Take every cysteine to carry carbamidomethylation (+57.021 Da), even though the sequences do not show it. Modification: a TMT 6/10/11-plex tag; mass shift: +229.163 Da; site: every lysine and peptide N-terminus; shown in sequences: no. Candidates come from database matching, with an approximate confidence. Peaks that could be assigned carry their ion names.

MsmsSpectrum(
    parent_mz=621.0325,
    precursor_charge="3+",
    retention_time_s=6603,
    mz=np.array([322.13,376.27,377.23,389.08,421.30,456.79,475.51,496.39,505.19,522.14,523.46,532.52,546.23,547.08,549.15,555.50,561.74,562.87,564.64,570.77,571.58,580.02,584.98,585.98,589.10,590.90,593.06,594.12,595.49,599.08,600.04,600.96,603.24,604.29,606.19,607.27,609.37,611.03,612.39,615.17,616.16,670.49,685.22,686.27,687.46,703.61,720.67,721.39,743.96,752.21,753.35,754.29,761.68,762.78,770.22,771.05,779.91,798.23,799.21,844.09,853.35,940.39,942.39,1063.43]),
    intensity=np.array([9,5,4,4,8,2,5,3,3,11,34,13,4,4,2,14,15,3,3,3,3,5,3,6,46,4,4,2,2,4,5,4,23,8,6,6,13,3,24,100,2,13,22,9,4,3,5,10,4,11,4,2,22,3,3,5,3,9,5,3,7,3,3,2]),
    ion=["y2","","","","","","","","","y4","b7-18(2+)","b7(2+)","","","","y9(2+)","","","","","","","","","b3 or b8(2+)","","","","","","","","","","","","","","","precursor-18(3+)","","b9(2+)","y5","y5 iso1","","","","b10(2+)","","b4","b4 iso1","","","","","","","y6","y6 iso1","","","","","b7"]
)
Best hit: VLFYPTLLYTVFR 99%
PTMs: only the fixed ones | Chemical formula: C91[13C]4H142N17[15N]O20 | Theoretical neutral mass: 1860.0752 Da | Cleavages seen: 6 of 12 | From protein: Phosphatidylglycerophosphatase and protein-tyrosine phosphatase 1 (Ptpmt1, Q66GT5) | Taxon: Mus musculus | Measured neutral mass: 1860.076 Da | Residues whose order the peaks leave open: V1-Y4, P5-L7, F12-R13

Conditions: Sample species: Mus musculus. Cleavage enzyme: trypsin. Note that fragmentation was by CID. The fragment scans are low resolution (about ±0.5 m/z).